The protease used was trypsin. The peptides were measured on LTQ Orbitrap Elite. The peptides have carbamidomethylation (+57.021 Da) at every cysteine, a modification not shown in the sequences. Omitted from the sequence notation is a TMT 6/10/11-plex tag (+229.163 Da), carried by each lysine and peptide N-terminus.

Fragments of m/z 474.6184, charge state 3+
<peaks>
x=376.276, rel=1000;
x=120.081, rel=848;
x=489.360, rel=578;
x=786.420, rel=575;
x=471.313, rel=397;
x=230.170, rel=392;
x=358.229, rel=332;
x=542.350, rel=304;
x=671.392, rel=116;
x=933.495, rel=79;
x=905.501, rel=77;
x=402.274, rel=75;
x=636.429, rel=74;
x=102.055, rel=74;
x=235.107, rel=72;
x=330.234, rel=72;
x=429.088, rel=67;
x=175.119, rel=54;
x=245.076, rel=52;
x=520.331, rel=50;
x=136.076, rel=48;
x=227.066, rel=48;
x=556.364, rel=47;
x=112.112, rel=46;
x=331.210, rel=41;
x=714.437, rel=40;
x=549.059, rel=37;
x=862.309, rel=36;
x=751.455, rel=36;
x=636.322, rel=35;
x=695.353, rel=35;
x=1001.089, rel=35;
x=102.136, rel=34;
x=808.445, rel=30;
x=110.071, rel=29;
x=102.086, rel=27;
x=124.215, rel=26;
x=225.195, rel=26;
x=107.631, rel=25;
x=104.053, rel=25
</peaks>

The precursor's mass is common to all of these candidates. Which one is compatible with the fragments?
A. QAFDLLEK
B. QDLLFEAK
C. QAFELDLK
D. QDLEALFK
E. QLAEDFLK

The answer is E, QLAEDFLK. b and y ions with a match: 2 for A, 2 for B, 4 for C, 4 for D and 10 for E.

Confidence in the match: 99%
Annotated peaks: 376.276 = y1 | 489.360 = y2 | 636.429 = y3 | 751.455 = y4 | 358.229 = b1 | 471.313 = b2 | 542.350 = b3 | 671.392 = b4 | 786.420 = b5 | 933.495 = b6 | 330.234 = a1 | 227.066 = int ED-H2O | 245.076 = int ED | 102.055 = imm(E) | 120.081 = imm(F) | 230.170 = cleaved tag